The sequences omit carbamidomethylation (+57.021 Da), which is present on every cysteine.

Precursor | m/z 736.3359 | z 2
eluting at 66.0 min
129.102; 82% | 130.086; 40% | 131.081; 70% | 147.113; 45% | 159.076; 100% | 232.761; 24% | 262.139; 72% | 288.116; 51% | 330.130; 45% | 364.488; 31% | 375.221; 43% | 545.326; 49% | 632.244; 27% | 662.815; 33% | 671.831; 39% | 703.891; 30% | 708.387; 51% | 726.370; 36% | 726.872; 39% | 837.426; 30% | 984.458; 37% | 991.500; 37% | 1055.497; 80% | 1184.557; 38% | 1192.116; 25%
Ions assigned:
147.113  y1
262.139  y2
375.221  y3
545.326  y5
708.387  y6
837.426  y7
984.458  y8
1055.497  y9
1184.557  y10
159.076  b2
288.116  b3
129.102  y1-H2O
130.086  y1-NH3
991.500  y9-CH4SO
131.081  a2
Best hit: SAEEAM[+15.9949]EYGLIDK
ID confidence: 99%
Modified residues: oxidation on M6
Calculated monoisotopic mass: 1470.6548 Da
Intensity explained: 71%
Bonds covered: 10 of 12
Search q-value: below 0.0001
Species: Bacillus atrophaeus
Precursor neutral mass: 1470.657 Da
Order not shown by the fragments: S1-A2, G9-L10

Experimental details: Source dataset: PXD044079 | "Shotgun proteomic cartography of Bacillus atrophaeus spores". Organism of origin: Bacillus atrophaeus ATCC 9372. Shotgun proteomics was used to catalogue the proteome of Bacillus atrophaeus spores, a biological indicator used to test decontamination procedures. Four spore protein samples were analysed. Experimental condition: strain: ATCC 9372; material: spores; extract: SDS-PAGE single band, trypsin digest. The proteins were cleaved with trypsin. Measured on Q Exactive HF.